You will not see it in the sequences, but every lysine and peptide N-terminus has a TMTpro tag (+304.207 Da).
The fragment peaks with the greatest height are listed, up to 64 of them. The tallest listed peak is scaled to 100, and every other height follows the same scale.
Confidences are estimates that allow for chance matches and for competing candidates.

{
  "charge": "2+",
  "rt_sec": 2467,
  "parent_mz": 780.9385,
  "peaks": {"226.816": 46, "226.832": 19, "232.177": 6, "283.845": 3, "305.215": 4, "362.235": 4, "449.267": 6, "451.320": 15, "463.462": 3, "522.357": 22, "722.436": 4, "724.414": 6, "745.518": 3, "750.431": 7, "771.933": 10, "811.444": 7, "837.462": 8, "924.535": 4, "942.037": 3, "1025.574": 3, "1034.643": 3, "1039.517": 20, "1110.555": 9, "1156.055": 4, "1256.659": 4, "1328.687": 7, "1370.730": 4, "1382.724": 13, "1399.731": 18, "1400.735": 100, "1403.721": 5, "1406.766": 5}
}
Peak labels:
y1 +K	451.320
y2 +A	522.357
y4 +SD	724.414
y5 +S	811.444
y6 +L	924.535
y7 +T	1025.574
b1 +G	362.235
b2 +S	449.267
b5 +STL	750.431
b6 +S	837.462
b8 +SD	1039.517
b9 +A	1110.555
a5	722.436
prec-H2O^2	771.933
whole tag	305.215
Ranking:
1. GSSTLSSDAK (almost certain)
Mods: only the fixed ones | Formula: C53[13C]14H115N13[15N]4O24 | Error: -1.8 ppm | Share of listed intensity explained: 35% | Bond coverage: 8 of 9 | Organism: Bdellovibrio bacteriovorus | Neutral mass: 1559.862 Da

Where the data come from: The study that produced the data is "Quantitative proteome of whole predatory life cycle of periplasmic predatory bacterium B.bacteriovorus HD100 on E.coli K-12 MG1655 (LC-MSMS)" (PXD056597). Taxonomy: Bdellovibrio bacteriovorus HD100. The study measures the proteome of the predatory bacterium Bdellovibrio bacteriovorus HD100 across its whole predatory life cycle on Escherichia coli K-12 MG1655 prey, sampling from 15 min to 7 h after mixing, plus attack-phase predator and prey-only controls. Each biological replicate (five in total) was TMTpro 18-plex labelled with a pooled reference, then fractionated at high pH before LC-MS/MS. Conditions of this sample: strain: HD100 and K-12 MG1655; material: cell pellet; genotype: wild type; medium: Ca/HEPES buffer. Digested with trypsin. Instrument = Orbitrap Fusion Lumos.